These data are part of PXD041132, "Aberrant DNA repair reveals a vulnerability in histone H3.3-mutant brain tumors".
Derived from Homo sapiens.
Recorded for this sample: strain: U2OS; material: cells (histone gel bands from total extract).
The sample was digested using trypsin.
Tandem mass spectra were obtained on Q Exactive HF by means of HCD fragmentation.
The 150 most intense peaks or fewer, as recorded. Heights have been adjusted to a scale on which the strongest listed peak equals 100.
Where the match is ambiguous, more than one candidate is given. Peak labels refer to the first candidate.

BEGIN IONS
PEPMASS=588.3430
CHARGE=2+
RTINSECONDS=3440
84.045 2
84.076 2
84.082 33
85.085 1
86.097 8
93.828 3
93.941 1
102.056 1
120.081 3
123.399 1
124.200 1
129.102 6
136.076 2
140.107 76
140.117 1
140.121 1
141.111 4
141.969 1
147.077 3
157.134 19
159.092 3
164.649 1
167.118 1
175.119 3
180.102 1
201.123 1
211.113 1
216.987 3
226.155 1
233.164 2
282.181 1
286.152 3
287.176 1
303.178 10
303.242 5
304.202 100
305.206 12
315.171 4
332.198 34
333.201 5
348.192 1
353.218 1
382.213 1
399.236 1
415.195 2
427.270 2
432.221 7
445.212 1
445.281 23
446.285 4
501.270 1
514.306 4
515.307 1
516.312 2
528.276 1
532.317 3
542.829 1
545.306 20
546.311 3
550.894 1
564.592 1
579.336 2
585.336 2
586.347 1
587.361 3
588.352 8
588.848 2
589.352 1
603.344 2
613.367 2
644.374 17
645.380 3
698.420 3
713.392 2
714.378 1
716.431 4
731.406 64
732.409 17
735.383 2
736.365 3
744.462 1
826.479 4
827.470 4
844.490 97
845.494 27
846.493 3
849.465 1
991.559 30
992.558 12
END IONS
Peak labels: 147.077: y1 | 303.178: y2 | 432.221: y3 | 545.306: y4 | 644.374: y5 | 731.406: y6 | 844.490: y7 | 991.559: y8 | 332.198: b2 | 445.281: b3 | 532.317: b4 | 744.462: b6 | 286.152: y2-NH3 | 415.195: y3-NH3 | 528.276: y4-NH3 | 713.392: y6-H2O | 714.378: y6-NH3 | 826.479: y7-H2O | 827.470: y7-NH3 | 315.171: b2-NH3 | 427.270: b3-H2O | 514.306: b4-H2O | 613.367: b5-H2O | 157.134: a1 | 304.202: a2 | 579.336: prec-H2O^2+ | 201.123: LS internal | 348.192: FLS internal | 399.236: LER internal | 84.045: immonium E-H2O | 86.097: immonium L/I | 102.056: immonium E | 120.081: immonium F | 305.206: a2 isotope | 333.201: b2 isotope | 446.285: b3 isotope | 515.307: b4-H2O isotope | 546.311: y4 isotope | 645.380: y5 isotope | 732.409: y6 isotope | 845.494: y7 isotope | 846.493: y7 2nd isotope | 992.558: y8 isotope
Interpretation: K[Propionyl]FLSVLERQ
Certainty: highly likely, 90%
PTMs: propionylation on K1 | Chemical formula: C54H90N14O15 | Theoretical neutral mass: 1174.6710 Da | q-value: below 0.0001